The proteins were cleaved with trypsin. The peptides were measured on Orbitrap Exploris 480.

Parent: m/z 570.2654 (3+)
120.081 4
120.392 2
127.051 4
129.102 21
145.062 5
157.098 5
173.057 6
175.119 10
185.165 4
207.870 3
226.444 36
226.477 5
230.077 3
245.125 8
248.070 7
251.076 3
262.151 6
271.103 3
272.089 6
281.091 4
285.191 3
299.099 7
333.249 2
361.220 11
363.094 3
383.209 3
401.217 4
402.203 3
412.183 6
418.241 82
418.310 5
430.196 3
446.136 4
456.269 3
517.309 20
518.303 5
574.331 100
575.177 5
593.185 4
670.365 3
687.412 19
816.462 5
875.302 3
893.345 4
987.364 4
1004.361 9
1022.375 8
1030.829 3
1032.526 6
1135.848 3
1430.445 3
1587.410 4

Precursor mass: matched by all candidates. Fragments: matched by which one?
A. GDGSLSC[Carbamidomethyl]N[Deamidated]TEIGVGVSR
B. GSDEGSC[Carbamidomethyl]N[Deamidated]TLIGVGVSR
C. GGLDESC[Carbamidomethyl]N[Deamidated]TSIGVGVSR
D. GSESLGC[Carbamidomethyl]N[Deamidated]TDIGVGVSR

Option A. Per candidate, the matched b and y ions number 14 for A, 9 for B, 8 for C and 9 for D.

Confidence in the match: high
Fragment assignments:
m/z 129.102: internal GV-CO
m/z 145.062: a2+
m/z 157.098: internal GV
m/z 173.057: b2+
m/z 175.119: y1+
m/z 230.077: b3+
m/z 245.125: y2-NH3+
m/z 248.070: internal SC[Carbamidomethyl]
m/z 262.151: y2+
m/z 299.099: b4-H2O+
m/z 361.220: y3+
m/z 401.217: y4-NH3+
m/z 412.183: b5-H2O+
m/z 418.241: y4+
m/z 430.196: b5+
m/z 517.309: y5+
m/z 574.331: y6+
m/z 687.412: y7+
m/z 816.462: y8+
m/z 893.345: b9+
m/z 1004.361: b10-H2O+
m/z 1022.375: b10+
m/z 1032.526: y10+